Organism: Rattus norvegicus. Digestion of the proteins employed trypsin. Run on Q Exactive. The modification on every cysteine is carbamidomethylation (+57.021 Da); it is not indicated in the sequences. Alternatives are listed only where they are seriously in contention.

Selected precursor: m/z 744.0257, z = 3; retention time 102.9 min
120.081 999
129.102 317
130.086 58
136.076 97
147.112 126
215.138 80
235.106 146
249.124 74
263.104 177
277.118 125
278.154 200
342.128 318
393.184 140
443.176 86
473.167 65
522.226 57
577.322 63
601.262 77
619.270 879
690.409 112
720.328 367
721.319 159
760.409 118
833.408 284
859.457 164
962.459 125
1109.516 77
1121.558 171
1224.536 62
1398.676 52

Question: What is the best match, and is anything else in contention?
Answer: IKENFQVFDFELTPEDMK
Reliability: near certain, 99%
Other contenders: none found

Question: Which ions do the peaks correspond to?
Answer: y1 147.112 | y2 278.154 | y3 393.184 | y4 522.226 | y5 619.270 | y6 720.328 | y7 833.408 | y8 962.459 | y9 1109.516 | y10 1224.536 | b6 760.409 | b7 859.457 | b9 1121.558 | y1-H2O 129.102 | y1-NH3 130.086 | y5-H2O 601.262 | int. LT 215.138 | int. FD-CO 235.106 | int. FE-CO 249.124 | int. FD 263.104 | int. FE 277.118 | int. PED 342.128 | int. TPED 443.176 | int. PEDM 473.167 | imm. F 120.081

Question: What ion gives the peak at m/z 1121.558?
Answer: m/z 1121.558 represents b9, namely the first 9 residues (IKENFQVFD), charge 1+.

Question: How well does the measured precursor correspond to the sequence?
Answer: Expected m/z 744.0294; deviation -5.0 ppm.

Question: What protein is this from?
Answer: Aldo-keto reductase family 1 member C15 (Akr1c15, D3ZF77), residues 278 to 295 (shared; other genes: 2).

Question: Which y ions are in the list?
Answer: y1, y2, y3, y4, y5, y6, y7, y8, y9 and y10.